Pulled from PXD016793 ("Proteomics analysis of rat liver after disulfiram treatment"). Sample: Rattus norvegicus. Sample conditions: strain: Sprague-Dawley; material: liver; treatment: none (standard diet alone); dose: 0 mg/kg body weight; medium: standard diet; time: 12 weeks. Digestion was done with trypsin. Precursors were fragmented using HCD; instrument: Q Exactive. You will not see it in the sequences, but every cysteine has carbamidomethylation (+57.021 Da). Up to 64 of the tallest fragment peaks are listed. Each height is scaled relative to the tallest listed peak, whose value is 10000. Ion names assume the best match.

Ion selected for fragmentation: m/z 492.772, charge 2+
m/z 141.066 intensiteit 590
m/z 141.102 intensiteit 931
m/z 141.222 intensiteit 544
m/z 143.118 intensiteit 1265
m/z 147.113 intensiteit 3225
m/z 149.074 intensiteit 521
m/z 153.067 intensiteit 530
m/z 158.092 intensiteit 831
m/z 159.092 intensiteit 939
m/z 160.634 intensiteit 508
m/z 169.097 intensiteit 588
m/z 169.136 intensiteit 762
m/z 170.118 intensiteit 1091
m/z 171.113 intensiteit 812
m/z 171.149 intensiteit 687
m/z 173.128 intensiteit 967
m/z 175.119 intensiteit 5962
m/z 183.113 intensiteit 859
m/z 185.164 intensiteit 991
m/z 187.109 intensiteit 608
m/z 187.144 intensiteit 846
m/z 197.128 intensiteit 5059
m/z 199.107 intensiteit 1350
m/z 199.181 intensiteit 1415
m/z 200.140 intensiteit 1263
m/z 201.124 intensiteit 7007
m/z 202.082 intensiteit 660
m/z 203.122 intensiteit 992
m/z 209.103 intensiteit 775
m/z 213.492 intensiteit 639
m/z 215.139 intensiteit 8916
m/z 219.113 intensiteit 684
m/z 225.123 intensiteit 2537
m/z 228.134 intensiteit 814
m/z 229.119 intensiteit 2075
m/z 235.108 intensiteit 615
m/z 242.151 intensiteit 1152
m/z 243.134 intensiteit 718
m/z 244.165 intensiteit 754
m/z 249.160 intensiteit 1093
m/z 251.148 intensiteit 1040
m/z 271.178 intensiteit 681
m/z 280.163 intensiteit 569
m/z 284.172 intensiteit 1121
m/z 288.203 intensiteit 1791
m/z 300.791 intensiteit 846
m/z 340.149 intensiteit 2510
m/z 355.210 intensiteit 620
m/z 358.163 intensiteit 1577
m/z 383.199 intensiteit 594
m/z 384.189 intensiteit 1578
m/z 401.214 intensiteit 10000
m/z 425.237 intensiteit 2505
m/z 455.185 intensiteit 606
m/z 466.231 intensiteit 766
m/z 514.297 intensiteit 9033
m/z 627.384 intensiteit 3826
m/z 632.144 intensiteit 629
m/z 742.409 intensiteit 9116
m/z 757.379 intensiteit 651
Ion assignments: y(1)-NH3 (158.092), y(1) (175.119), ID-CO internal (201.124), a(2) (215.139), b(2)-H2O (225.123), ID internal (229.119), b(2) (243.134), b(3)-H2O (340.149), b(3) (358.163), y(3)-NH3 (384.189), y(3) (401.214), y(4) (514.297), y(5) (627.384), y(6) (742.409)
Top hit: EIDILPER (98%)
Modifications: none; Formula: C43H73N11O15; Calculated mass: 983.5288 Da; Bonds covered: 5 of 7; Protein match: Protein-serine/threonine kinase (Pdk4, A0A8I6GLB7); Taxon: Rattus norvegicus; Order taken from the database: E1-I2, P6-E7